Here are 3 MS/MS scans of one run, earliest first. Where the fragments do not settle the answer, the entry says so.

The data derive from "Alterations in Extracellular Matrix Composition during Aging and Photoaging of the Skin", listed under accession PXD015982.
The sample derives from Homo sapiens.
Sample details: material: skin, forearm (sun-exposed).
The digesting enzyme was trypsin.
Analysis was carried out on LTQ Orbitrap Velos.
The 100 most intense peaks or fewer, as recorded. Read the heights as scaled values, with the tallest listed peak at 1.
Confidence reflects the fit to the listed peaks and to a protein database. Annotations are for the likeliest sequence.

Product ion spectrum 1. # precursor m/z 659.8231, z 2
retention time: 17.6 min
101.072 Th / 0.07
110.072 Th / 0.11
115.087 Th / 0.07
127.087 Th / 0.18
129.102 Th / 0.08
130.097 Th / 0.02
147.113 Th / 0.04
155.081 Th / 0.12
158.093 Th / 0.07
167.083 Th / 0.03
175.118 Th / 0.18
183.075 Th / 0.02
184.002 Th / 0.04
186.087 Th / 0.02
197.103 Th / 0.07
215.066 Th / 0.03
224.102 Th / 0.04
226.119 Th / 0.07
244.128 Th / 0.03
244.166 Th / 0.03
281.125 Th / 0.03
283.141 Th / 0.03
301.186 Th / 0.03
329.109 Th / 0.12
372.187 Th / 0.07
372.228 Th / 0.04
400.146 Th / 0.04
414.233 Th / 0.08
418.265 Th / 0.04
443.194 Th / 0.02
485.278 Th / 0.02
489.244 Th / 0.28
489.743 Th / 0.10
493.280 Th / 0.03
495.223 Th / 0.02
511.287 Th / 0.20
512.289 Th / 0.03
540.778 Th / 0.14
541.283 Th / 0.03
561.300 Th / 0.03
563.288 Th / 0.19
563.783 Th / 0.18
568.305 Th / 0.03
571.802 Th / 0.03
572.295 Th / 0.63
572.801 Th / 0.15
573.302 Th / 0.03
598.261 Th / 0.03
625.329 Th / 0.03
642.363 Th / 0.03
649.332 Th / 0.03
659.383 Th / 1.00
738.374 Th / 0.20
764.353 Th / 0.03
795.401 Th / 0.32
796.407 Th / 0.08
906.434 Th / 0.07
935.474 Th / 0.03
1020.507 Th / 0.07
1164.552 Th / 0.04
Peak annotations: y1 = 147.113, y2 = 244.166, y3 = 301.186, y4 = 414.233, y5 = 511.287, y6 = 568.305, y7 = 625.329, y8 = 738.374, y9 = 795.401, y11 = 1020.507, y13 = 1164.552, b2 = 155.081, y1-H2O = 129.102, y10-NH3 = 906.434, b3-H2O = 224.102, b4-H2O = 281.125, a2 = 127.087, GPQ internal = 283.141, immonium Q = 101.072, y5 M+1 = 512.289, y9 M+1 = 796.407
First choice: GPSGPQGP[Oxidation]GGPP[Oxidation]GPK (confidence 75%); else something unlisted (confidence 25%)

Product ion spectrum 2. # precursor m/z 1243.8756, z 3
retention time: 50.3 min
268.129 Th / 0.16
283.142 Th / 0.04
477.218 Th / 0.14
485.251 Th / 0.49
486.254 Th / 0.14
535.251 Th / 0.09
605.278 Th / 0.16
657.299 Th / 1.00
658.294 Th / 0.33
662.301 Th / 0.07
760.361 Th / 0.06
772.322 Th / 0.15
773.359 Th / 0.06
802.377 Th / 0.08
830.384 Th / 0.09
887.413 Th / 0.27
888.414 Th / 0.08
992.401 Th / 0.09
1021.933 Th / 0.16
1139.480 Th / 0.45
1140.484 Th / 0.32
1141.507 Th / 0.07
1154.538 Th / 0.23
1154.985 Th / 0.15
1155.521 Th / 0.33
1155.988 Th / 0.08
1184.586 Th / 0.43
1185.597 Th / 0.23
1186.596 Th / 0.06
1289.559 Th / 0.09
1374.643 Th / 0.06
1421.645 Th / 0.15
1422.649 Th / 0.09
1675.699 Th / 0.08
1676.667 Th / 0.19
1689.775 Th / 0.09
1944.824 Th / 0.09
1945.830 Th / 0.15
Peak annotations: y3 = 485.251, y5 = 657.299, y6 = 772.322, y8 = 992.401, y9 = 1139.480, y15 = 1675.699, y18 = 1944.824, y22²⁺ = 1154.985, b3 = 283.142, b5 = 477.218, b6 = 605.278, b7 = 662.301, b9 = 830.384, b10 = 887.413, b13 = 1154.538, b16 = 1421.645, GPP[Oxidation] internal = 268.129, PP[Oxidation]GP[Oxidation]PG internal = 535.251, y3 M+1 = 486.254, b10 M+1 = 888.414, y9 M+1 = 1140.484, b16 M+1 = 1422.649, y18 M+1 = 1945.830
First choice: GPQGHQGPAGPP[Oxidation]GP[Oxidation]PGP[Oxidation]PGPP[Oxidation]GVSGGGYDFGYDGDFYR (confidence 10%); else GPQGHQGPAGP[Oxidation]PGPP[Oxidation]GP[Oxidation]PGPP[Oxidation]GVSGGGYDFGYDGDFYR (confidence 10%); else GPQGHQGPAGP[Oxidation]PGP[Oxidation]PGPP[Oxidation]GPP[Oxidation]GVSGGGYDFGYDGDFYR (confidence 10%); else something unlisted (confidence 70%)

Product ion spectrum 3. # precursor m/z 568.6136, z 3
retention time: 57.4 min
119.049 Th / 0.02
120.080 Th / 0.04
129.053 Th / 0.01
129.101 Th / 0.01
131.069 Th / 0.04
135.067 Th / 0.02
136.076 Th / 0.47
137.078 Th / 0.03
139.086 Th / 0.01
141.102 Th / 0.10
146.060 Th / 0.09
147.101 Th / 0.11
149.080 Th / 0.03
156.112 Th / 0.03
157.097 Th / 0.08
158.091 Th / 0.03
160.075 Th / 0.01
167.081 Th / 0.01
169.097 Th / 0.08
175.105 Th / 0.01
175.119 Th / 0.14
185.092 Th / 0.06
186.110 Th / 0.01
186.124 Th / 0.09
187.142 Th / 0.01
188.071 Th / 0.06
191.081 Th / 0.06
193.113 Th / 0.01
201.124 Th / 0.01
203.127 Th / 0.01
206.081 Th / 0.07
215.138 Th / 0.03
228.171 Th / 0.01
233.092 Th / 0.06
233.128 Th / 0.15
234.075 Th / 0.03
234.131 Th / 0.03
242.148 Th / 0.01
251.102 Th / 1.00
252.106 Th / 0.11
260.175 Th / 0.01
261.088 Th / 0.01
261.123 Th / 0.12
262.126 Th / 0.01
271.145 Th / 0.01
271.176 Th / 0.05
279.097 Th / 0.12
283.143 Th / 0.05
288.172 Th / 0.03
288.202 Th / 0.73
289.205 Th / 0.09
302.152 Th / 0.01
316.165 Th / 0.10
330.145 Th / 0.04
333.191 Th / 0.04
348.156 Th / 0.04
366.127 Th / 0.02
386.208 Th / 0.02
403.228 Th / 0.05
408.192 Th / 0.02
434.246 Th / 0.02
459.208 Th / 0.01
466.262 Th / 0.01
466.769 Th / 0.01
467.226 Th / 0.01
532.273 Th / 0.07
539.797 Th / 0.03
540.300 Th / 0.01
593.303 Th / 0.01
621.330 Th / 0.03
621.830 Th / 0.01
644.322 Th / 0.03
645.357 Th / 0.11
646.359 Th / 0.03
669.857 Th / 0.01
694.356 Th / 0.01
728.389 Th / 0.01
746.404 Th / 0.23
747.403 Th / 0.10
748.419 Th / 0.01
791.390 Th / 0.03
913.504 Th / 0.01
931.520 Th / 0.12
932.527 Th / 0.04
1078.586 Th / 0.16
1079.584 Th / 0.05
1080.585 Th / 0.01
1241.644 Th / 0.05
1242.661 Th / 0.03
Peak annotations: y1 = 175.119, y2 = 288.202, y3 = 403.228, y4 = 532.273, y5 = 645.357, y6 = 746.404, y7 = 931.520, y7²⁺ = 466.262, y8 = 1078.586, y8²⁺ = 539.797, y9 = 1241.644, y9²⁺ = 621.330, y10²⁺ = 669.857, b2 = 279.097, b3 = 366.127, y1-NH3 = 158.091, y2-NH3 = 271.176, y3-NH3 = 386.208, y3-H2O²⁺ = 193.113, y6-H2O = 728.389, y7-H2O = 913.504, b2-H2O = 261.088, a2 = 251.102, SP-CO internal = 157.097, SP-H2O internal = 167.081, SP internal = 185.092, TI-CO internal = 187.142, TI internal = 215.138, PY-CO internal = 233.128, PY internal = 261.123, YSP-H2O internal = 330.145, FK[Carbamidomethyl] internal = 333.191, YSP internal = 348.156, PYF internal = 408.192, TIED internal = 459.208, PYFK[Carbamidomethyl] internal = 593.303, PYFK[Carbamidomethyl]T internal = 694.356, immonium F = 120.080, immonium Y = 136.076, immonium Y M+1 = 137.078, PY-CO internal M+1 = 234.131, a2 M+1 = 252.106, PY internal M+1 = 262.126, y2 M+1 = 289.205, y8²⁺ M+1 = 540.300, y9²⁺ M+1 = 621.830, y5 M+1 = 646.359, y6 M+1 = 747.403, y7 M+1 = 932.527, y8 M+1 = 1079.584, y8 M+2 = 1080.585
First choice: DYSPYFK[Carbamidomethyl]TIEDLR (confidence 90%)
Modified residues: carbamidomethylation on K7 | Calculated monoisotopic mass: 1702.8203 Da | Mass error: -0.8 ppm | Share of listed intensity explained: 78% | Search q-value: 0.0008